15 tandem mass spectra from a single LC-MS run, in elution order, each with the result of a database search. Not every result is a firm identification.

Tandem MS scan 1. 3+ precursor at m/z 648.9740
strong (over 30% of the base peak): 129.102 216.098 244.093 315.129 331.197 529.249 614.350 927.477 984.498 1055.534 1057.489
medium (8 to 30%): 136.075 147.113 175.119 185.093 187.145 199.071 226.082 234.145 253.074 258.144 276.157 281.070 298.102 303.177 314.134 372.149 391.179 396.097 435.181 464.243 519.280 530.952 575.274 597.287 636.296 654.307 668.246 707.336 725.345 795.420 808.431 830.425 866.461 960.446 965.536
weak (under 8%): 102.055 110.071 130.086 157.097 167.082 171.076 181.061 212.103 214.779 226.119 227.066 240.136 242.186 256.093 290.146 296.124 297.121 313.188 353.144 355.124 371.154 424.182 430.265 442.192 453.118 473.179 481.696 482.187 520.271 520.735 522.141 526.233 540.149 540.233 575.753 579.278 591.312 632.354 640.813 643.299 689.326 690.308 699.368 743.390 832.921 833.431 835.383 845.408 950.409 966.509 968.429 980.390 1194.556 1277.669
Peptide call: C(+39.99)HDGSKPSQVAYLKDEK [favoured]
Measured neutral mass: 1943.900 Da
Interpreted peaks: 147.113 -> y1+, 276.157 -> y2+, 391.179 -> y3+, 519.280 -> y4+, 632.354 -> y5+, 795.420 -> y6+, 866.461 -> y7+, 965.536 -> y8+, 1277.669 -> y11+, 832.921 -> y15++, 281.070 -> b2+, 396.097 -> b3+, 453.118 -> b4+, 227.066 -> b4++, 540.149 -> b5+, 668.246 -> b6+, 980.390 -> b9+, 540.233 -> b10++, 575.753 -> b11++, 835.383 -> b15++, 129.102 -> y1-H2O+, 130.086 -> y1-NH3+, 258.144 -> y2-H2O+, 614.350 -> y5-H2O+, 522.141 -> b5-H2O+, 481.696 -> b9-H2O++, 482.187 -> b9-NH3++, 253.074 -> a2+, 643.299 -> p-NH3+++, 313.188 -> int(SKP), 102.055 -> immonium E, 110.071 -> immonium H, 136.075 -> immonium Y

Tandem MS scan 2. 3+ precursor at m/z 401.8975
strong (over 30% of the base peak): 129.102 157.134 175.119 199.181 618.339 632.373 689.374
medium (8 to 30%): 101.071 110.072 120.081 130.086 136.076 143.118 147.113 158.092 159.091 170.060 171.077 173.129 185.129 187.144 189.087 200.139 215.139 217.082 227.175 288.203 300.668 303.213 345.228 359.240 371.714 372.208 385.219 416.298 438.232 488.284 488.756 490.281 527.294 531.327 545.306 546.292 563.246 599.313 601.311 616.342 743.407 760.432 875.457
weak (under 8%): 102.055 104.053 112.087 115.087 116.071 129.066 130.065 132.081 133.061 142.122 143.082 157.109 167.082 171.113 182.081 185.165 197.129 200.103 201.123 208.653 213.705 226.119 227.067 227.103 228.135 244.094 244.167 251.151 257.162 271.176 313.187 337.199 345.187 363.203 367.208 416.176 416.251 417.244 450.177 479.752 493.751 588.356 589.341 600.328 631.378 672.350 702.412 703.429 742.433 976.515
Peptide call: LLTDQTDLKR as its M+1 isotope [secure]
Mods: none
Chemical formula: C51H91N15O18
Measured neutral mass: 1202.671 Da (M+1 peak)
Interpreted peaks: 175.119 -> y1+, 303.213 -> y2+, 416.298 -> y3+, 208.653 -> y3++, 531.327 -> y4+, 632.373 -> y5+, 760.432 -> y6+, 875.457 -> y7+, 438.232 -> y7++, 976.515 -> y8+, 488.756 -> y8++, 545.306 -> y9++, 227.175 -> b2+, 672.350 -> b6+, 157.109 -> y1-H2O+, 158.092 -> y1-NH3+, 200.139 -> y3-NH3++, 257.162 -> y4-H2O++, 743.407 -> y6-NH3+, 371.714 -> y6-H2O++, 372.208 -> y6-NH3++, 479.752 -> y8-H2O++, 199.181 -> a2+, 101.071 -> immonium Q, 112.087 -> immonium R-NH3

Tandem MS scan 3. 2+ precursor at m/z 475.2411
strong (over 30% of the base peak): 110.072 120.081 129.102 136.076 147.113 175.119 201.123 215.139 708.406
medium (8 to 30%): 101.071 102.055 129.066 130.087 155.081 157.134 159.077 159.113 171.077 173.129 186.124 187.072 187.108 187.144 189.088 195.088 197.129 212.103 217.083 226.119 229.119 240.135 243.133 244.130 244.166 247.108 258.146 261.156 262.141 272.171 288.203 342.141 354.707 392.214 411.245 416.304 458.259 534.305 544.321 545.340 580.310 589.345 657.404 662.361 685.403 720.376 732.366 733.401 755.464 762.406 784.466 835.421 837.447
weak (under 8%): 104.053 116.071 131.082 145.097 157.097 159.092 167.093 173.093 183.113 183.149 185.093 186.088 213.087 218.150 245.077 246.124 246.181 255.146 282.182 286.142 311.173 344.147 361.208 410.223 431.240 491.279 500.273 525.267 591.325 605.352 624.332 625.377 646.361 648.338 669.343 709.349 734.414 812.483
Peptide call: TDAGAYVPR [probable]
Mods: none
Chemical formula: C41H64N12O14
Precursor error: +1.2 ppm
Measured neutral mass: 948.468 Da
Interpreted peaks: 175.119 -> y1+, 272.171 -> y2+, 534.305 -> y4+, 662.361 -> y6+, 733.401 -> y7+, 217.083 -> b2+, 255.146 -> y2-NH3+, 189.088 -> a2+, 136.076 -> immonium Y

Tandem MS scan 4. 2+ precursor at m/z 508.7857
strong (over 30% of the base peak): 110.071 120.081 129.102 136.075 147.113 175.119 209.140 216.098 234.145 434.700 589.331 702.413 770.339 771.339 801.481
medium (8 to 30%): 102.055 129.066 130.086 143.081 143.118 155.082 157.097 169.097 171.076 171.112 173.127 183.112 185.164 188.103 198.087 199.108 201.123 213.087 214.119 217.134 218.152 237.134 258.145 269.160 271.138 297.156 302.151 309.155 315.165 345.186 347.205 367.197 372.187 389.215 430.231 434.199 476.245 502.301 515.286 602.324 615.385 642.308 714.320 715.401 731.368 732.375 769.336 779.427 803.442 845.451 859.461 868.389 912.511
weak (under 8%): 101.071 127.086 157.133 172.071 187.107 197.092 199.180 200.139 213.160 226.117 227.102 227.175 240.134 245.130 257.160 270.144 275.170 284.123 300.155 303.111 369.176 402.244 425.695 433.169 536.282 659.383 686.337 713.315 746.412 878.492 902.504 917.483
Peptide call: VNGMLLNQK [probable]
Mods: none
Chemical formula: C43H77N13O13S
Precursor error: +8.3 ppm
Measured neutral mass: 1015.557 Da
Interpreted peaks: 147.113 -> y1+, 275.170 -> y2+, 389.215 -> y3+, 502.301 -> y4+, 615.385 -> y5+, 746.412 -> y6+, 803.442 -> y7+, 917.483 -> y8+, 214.119 -> b2+, 271.138 -> b3+, 129.102 -> y1-H2O+, 130.086 -> y1-NH3+, 257.160 -> y2-H2O+, 258.145 -> y2-NH3+, 372.187 -> y3-NH3+, 197.092 -> b2-NH3+, 101.071 -> immonium Q

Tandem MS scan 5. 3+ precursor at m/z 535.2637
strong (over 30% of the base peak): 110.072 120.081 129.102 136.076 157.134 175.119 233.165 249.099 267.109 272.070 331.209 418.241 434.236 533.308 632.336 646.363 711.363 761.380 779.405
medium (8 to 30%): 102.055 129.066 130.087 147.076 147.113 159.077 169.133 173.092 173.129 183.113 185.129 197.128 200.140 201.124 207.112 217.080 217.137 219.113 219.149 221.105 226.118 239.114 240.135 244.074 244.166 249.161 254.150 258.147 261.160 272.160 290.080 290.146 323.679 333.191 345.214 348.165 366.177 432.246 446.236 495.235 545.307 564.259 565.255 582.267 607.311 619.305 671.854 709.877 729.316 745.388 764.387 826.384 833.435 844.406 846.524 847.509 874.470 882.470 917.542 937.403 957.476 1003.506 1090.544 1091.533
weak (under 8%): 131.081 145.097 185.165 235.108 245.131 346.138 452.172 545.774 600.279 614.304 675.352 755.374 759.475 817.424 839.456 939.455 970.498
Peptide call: EHVFSEIDLDKDR as its M+1 isotope [secure]
Mods: none
Chemical formula: C69H107N19O25
Measured neutral mass: 1602.769 Da (M+1 peak)
Interpreted peaks: 175.119 -> y1+, 290.146 -> y2+, 418.241 -> y3+, 323.679 -> y5++, 761.380 -> y6+, 874.470 -> y7+, 1003.506 -> y8+, 1090.544 -> y9+, 545.774 -> y9++, 619.305 -> y10++, 267.109 -> b2+, 366.177 -> b3+, 600.279 -> b5+, 729.316 -> b6+, 249.099 -> b2-H2O+, 348.165 -> b3-H2O+, 495.235 -> b4-H2O+, 582.267 -> b5-H2O+, 102.055 -> a1+, 239.114 -> a2+, 110.072 -> immonium H, 120.081 -> immonium F

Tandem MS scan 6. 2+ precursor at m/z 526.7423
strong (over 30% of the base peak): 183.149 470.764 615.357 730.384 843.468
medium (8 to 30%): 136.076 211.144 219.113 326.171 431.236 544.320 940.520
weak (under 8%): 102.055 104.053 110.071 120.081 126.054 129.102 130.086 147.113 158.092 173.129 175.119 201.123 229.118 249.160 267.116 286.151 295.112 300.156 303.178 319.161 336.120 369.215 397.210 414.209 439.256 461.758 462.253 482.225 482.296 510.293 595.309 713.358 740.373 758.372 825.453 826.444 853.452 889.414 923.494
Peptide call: YMYLYGDK [probable]
Mods: none
Chemical formula: C50H69N9O14S
Precursor error: +1.5 ppm
Measured neutral mass: 1051.470 Da
Interpreted peaks: 147.113 -> y1+, 319.161 -> y3+, 482.225 -> y4+, 595.309 -> y5+, 758.372 -> y6+, 889.414 -> y7+, 295.112 -> b2+, 129.102 -> y1-H2O+, 130.086 -> y1-NH3+, 267.116 -> a2+, 104.053 -> immonium M, 136.076 -> immonium Y

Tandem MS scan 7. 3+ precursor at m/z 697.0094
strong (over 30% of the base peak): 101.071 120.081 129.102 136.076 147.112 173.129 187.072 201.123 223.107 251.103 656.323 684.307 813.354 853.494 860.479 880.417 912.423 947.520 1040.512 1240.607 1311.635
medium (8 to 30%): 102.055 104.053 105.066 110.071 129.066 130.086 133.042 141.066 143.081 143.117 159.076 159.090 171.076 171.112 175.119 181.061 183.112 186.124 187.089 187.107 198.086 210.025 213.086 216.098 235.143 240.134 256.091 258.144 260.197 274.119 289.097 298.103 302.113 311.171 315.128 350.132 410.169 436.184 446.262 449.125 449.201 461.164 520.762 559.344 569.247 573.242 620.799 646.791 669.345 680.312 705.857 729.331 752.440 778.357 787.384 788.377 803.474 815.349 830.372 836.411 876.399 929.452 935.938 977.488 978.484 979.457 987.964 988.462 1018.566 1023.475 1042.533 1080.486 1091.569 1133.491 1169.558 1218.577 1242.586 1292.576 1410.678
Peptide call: LSQGEYVAAEKVENTYMR as its M+1 isotope [secure]
Mods: none
Chemical formula: C90H142N24O31S
Measured neutral mass: 2088.006 Da (M+1 peak)
Interpreted peaks: 175.119 -> y1+, 684.307 -> y5+, 813.354 -> y6+, 912.423 -> y7+, 1040.512 -> y8+, 520.762 -> y8++, 1169.558 -> y9+, 1240.607 -> y10+, 620.799 -> y10++, 1311.635 -> y11+, 656.323 -> y11++, 705.857 -> y12++, 787.384 -> y13++, 880.417 -> y15++, 987.964 -> y17++, 201.123 -> b2+, 935.938 -> y16-NH3++, 979.457 -> y17-NH3++, 183.112 -> b2-H2O+, 311.171 -> b3-H2O+, 173.129 -> a2+, 315.128 -> int(QGE), 350.132 -> int(GEY), 449.201 -> int(GEYV), 101.071 -> immonium Q, 102.055 -> immonium E, 104.053 -> immonium M, 136.076 -> immonium Y, 988.462 -> y17++ M+1

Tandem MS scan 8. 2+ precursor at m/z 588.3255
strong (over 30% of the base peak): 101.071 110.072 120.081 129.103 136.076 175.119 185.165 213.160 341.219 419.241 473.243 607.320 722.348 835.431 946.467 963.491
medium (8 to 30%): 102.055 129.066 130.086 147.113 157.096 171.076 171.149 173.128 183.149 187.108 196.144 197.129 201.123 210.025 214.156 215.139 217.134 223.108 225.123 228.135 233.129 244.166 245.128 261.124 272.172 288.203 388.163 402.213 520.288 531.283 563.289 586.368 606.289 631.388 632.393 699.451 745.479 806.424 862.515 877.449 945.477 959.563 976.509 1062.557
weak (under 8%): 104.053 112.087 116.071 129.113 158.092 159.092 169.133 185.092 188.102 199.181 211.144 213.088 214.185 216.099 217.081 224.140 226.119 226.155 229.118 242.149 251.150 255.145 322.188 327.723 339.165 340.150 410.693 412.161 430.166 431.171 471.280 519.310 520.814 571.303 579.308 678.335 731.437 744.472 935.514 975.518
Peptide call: IVQIDSTPFR [secure]
Mods: none
Chemical formula: C53H86N14O16
Precursor error: +1.6 ppm
Measured neutral mass: 1174.636 Da
Interpreted peaks: 175.119 -> y1+, 322.188 -> y2+, 419.241 -> y3+, 520.288 -> y4+, 607.320 -> y5+, 722.348 -> y6+, 835.431 -> y7+, 963.491 -> y8+, 1062.557 -> y9+, 213.160 -> b2+, 341.219 -> b3+, 158.092 -> y1-NH3+, 402.213 -> y3-NH3+, 945.477 -> y8-H2O+, 946.467 -> y8-NH3+, 473.243 -> y8-H2O++, 185.165 -> a2+, 201.123 -> int(ID-CO), 214.156 -> int(QI-CO), 217.134 -> int(PF-CO), 228.135 -> int(VQ), 229.118 -> int(ID), 242.149 -> int(QI), 245.128 -> int(PF), 101.071 -> immonium Q, 112.087 -> immonium R-NH3, 120.081 -> immonium F, 129.113 -> immonium R

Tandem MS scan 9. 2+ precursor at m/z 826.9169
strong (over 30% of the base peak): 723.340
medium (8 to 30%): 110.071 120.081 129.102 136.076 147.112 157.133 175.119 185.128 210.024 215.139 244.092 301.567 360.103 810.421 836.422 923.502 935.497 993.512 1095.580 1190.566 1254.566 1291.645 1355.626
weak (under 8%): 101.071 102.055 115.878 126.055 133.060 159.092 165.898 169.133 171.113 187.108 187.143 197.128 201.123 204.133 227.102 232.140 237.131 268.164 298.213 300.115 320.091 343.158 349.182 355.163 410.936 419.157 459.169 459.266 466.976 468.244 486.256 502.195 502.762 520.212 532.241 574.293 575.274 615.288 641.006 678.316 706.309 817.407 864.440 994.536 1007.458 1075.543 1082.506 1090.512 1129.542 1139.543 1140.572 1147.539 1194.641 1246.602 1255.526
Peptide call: AIITN(+0.98)GM(+15.99)VIPNYSSR [secure]
Mods: deamidation on N5 and oxidation on M7
Chemical formula: C71H117N19O24S
Precursor error: -2.8 ppm
Measured neutral mass: 1651.819 Da
Interpreted peaks: 175.119 -> y1+, 349.182 -> y3+, 723.340 -> y6+, 836.422 -> y7+, 935.497 -> y8+, 468.244 -> y8++, 1139.543 -> y10+, 1254.566 -> y11+, 1355.626 -> y12+, 678.316 -> y12++, 185.128 -> b2+, 298.213 -> b3+, 817.407 -> b8+, 706.309 -> y6-NH3+, 157.133 -> a2+, 320.091 -> int(N(+0.98)GM(+15.99)), 419.157 -> int(N(+0.98)GM(+15.99)V), 136.076 -> immonium Y

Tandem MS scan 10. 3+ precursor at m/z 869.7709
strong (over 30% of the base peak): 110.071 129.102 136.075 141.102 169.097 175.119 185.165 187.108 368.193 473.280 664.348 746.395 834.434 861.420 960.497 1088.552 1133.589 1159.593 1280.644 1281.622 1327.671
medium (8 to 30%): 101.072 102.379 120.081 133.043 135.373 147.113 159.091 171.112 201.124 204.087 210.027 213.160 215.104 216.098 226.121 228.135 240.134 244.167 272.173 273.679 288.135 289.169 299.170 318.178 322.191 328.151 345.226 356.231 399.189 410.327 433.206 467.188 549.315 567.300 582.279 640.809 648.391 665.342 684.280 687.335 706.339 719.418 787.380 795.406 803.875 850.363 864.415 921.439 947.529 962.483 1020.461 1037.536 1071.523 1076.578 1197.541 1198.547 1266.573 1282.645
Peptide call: LVGAAHVADLEGM(+15.99)PAAQVDC(+57.02)LGAGVR(+14.02) [uncertain]
Measured neutral mass: 2606.291 Da
Interpreted peaks: 345.226 -> y3+, 473.280 -> y5+, 746.395 -> y7+, 861.420 -> y8+, 960.497 -> y9+, 1088.552 -> y10+, 1159.593 -> y11+, 1327.671 -> y13+, 664.348 -> y13++, 213.160 -> b2+, 549.315 -> b6+, 648.391 -> b7+, 719.418 -> b8+, 834.434 -> b9+, 947.529 -> b10+, 1076.578 -> b11+, 1133.589 -> b12+, 567.300 -> b12++, 1280.644 -> b13+, 640.809 -> b13++, 1071.523 -> y10-NH3+, 185.165 -> a2+, 141.102 -> int(PA-CO), 169.097 -> int(PA), 171.112 -> int(VA), 187.108 -> int(VD-CO), 215.104 -> int(VD), 228.135 -> int(QV), 240.134 -> int(PAA), 299.170 -> int(AQV), 368.193 -> int(PAAQ), 101.072 -> immonium Q, 110.071 -> immonium H, 133.043 -> immonium C(cam)

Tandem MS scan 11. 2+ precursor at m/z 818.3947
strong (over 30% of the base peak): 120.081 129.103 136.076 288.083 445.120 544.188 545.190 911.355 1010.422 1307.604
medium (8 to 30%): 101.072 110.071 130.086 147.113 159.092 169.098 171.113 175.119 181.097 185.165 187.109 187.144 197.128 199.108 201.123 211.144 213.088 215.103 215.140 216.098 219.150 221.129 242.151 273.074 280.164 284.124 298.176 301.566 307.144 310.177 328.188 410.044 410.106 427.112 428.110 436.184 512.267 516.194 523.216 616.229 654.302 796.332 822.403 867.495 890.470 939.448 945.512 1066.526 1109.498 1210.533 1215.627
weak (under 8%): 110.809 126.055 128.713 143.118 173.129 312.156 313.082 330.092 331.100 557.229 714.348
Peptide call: VDIPTVVDC(+57.02)LSEC(+57.02)K as its M+1 isotope [secure]
Mods: carbamidomethylation on C9 and carbamidomethylation on C13
Chemical formula: C68H115N17O25S2
Measured neutral mass: 1634.775 Da (M+1 peak)
Interpreted peaks: 147.113 -> y1+, 307.144 -> y2+, 436.184 -> y3+, 523.216 -> y4+, 796.332 -> y6+, 911.355 -> y7+, 1010.422 -> y8+, 1109.498 -> y9+, 1210.533 -> y10+, 1307.604 -> y11+, 654.302 -> y11++, 215.103 -> b2+, 328.188 -> b3+, 129.103 -> y1-H2O+, 130.086 -> y1-NH3+, 310.177 -> b3-H2O+, 187.109 -> a2+, 280.164 -> int(PTV-H2O), 298.176 -> int(PTV), 512.267 -> int(PTVVD)

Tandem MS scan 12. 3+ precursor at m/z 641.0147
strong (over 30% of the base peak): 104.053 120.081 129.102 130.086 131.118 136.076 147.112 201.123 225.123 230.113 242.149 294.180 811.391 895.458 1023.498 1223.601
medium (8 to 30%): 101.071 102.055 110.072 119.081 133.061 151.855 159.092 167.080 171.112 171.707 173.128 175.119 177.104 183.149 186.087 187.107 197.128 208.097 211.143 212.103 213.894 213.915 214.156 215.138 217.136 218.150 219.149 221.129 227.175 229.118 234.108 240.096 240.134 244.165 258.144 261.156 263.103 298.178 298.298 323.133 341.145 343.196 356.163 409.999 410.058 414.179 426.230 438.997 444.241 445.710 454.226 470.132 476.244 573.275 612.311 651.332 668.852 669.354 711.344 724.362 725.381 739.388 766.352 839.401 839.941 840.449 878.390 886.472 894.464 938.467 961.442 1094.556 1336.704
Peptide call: LQTQLLSLEKDVEEFK as its M+1 isotope [secure]
Mods: none
Chemical formula: C86H142N20O29
Measured neutral mass: 1920.022 Da (M+1 peak)
Interpreted peaks: 147.112 -> y1+, 294.180 -> y2+, 651.332 -> y5+, 766.352 -> y6+, 894.464 -> y7+, 1023.498 -> y8+, 1223.601 -> y10+, 612.311 -> y10++, 1336.704 -> y11+, 668.852 -> y11++, 839.941 -> y14++, 242.149 -> b2+, 343.196 -> b3+, 129.102 -> y1-H2O+, 130.086 -> y1-NH3+, 895.458 -> y15-NH3++, 225.123 -> b2-NH3+, 454.226 -> b4-NH3+, 214.156 -> a2+, 101.071 -> immonium Q, 102.055 -> immonium E, 120.081 -> immonium F, 669.354 -> y11++ M+1, 840.449 -> y14++ M+1

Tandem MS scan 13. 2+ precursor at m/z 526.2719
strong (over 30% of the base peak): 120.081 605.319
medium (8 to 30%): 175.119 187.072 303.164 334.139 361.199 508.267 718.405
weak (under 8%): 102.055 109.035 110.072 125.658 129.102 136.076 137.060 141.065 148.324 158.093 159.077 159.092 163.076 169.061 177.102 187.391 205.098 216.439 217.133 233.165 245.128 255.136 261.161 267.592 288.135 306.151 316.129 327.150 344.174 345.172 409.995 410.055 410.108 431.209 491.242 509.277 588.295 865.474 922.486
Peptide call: EGFLPFWR [secure]
Mods: none
Chemical formula: C53H70N12O11
Precursor error: +0.5 ppm
Measured neutral mass: 1050.529 Da
Interpreted peaks: 175.119 -> y1+, 361.199 -> y2+, 508.267 -> y3+, 605.319 -> y4+, 303.164 -> y4++, 718.405 -> y5+, 865.474 -> y6+, 922.486 -> y7+, 187.072 -> b2+, 334.139 -> b3+, 158.093 -> y1-NH3+, 344.174 -> y2-NH3+, 491.242 -> y3-NH3+, 588.295 -> y4-NH3+, 169.061 -> b2-H2O+, 316.129 -> b3-H2O+, 102.055 -> a1+, 159.077 -> a2+, 177.102 -> int(GF-CO), 205.098 -> int(GF), 217.133 -> int(PF-CO), 233.165 -> int(FL-CO), 245.128 -> int(PF), 261.161 -> int(FL), 431.209 -> int(PFW), 120.081 -> immonium F, 159.092 -> immonium W

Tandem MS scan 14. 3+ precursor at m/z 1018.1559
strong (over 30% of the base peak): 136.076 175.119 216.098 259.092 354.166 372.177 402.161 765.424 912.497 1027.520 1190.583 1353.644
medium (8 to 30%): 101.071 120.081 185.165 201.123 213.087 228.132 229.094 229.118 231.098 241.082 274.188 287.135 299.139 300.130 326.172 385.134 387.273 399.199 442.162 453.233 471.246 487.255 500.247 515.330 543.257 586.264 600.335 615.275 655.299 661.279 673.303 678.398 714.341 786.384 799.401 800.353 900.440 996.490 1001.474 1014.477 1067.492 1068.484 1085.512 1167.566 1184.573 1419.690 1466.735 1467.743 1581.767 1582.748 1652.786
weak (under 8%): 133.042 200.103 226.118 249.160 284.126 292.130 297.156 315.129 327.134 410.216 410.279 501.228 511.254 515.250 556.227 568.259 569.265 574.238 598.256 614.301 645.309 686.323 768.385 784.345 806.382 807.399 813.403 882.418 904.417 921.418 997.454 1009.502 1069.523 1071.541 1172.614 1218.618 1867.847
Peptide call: not identified
Measured neutral mass: 3051.446 Da

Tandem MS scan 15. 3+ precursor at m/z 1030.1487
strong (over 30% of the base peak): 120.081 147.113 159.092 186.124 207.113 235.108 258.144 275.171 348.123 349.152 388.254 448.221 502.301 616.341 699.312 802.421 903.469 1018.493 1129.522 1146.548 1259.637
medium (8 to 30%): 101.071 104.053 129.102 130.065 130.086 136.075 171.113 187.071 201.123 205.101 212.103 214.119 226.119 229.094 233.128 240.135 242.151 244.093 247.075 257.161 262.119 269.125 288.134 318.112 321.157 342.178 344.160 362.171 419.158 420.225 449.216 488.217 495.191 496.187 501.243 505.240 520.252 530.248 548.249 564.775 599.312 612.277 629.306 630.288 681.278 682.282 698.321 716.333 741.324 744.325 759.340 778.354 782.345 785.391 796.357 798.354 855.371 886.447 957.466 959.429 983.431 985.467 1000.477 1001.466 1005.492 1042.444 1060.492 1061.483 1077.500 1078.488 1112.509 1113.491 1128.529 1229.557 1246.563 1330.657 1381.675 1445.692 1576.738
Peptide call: SFNVGPNPYTWFTMDALQDTWNNLQK as its M+1 isotope [secure]
Mods: none
Chemical formula: C141H199N35O42S
Measured neutral mass: 3087.424 Da (M+1 peak)
Interpreted peaks: 147.113 -> y1+, 275.171 -> y2+, 388.254 -> y3+, 502.301 -> y4+, 616.341 -> y5+, 802.421 -> y6+, 903.469 -> y7+, 1018.493 -> y8+, 1146.548 -> y9+, 1259.637 -> y10+, 1445.692 -> y12+, 1576.738 -> y13+, 235.108 -> b2+, 349.152 -> b3+, 448.221 -> b4+, 505.240 -> b5+, 716.333 -> b7+, 1077.500 -> b10+, 129.102 -> y1-H2O+, 130.086 -> y1-NH3+, 257.161 -> y2-H2O+, 258.144 -> y2-NH3+, 599.312 -> y5-NH3+, 785.391 -> y6-NH3+, 886.447 -> y7-NH3+, 1000.477 -> y8-H2O+, 1001.466 -> y8-NH3+, 501.243 -> y8-NH3++, 1128.529 -> y9-H2O+, 1129.522 -> y9-NH3+, 564.775 -> y9-H2O++, 488.217 -> b5-NH3+, 698.321 -> b7-H2O+, 699.312 -> b7-NH3+, 796.357 -> b8-NH3+, 959.429 -> b9-NH3+, 1246.563 -> b11-NH3+, 207.113 -> a2+, 321.157 -> a3+, 420.225 -> a4+, 186.124 -> int(NV-CO), 187.071 -> int(DA), 212.103 -> int(PN), 214.119 -> int(NV), 229.094 -> int(NN), 242.151 -> int(LQ), 244.093 -> int(QD), 247.075 -> int(MD), 262.119 -> int(FN), 269.125 -> int(GPN), 288.134 -> int(TW), 318.112 -> int(MDA), 342.178 -> int(NNL), 344.160 -> int(PYT-H2O), 348.123 -> int(TMD), 362.171 -> int(PYT), 419.158 -> int(TMDA), 495.191 -> int(FTMD), 548.249 -> int(PYTW), 101.071 -> immonium Q, 104.053 -> immonium M, 120.081 -> immonium F, 136.075 -> immonium Y, 159.092 -> immonium W

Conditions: Species: Dreissena rostriformis bugensis. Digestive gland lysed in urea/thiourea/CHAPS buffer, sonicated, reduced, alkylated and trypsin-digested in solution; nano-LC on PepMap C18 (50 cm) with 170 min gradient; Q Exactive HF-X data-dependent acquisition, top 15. Sample conditions: material: digestive gland. Proteolytic enzyme: trypsin. Run on Q Exactive HF-X.